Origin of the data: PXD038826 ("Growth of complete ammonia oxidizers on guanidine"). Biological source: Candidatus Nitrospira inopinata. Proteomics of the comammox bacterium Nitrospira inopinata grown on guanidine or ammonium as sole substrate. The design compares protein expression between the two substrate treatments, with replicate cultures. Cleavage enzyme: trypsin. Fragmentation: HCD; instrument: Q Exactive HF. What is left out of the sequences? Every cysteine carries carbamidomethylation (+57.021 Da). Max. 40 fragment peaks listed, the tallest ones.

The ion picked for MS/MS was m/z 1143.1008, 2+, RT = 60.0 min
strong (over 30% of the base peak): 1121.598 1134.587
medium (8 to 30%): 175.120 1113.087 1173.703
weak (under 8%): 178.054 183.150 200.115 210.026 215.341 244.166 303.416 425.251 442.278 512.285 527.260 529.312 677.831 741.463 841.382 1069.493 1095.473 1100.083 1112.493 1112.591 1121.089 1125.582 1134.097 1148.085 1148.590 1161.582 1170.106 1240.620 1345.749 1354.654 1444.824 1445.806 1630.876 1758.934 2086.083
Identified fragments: 175.12 -> y1, 200.12 -> b1, 425.25 -> y4-NH3, 442.28 -> y4, 512.29 -> y5-NH3, 527.26 -> b4, 529.31 -> y5, 741.46 -> y7, 841.38 -> b7, 1095.47 -> b10-NH3, 1112.49 -> b10, 1134.10 -> precursor-H2O++, 1134.59 -> precursor-NH3++, 1173.70 -> y11, 1345.75 -> y13, 1444.82 -> y14, 1630.88 -> y16, 1758.93 -> y17, 2086.08 -> y20
Plausible peptides:
* [+43.0058]-RPTEQGEVGDTALFLVSPLGR (90%)
Mods: carbamylation on the N-terminus | Molecular formula: C99H161N29O33 | Precursor error: +2.6 ppm | Bonds covered: 10 of 20 | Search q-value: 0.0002 | Source protein: Enoyl-[acyl-carrier-protein] reductase [NADH] (fabI, A0A0S4KR41) | Residues: 216-236 | Precursor neutral mass: 2284.187 Da | Order not fixed by the main ion series: P2-E4, G6-E7, G9-D10, T11-F14, L15-V16, P18-G20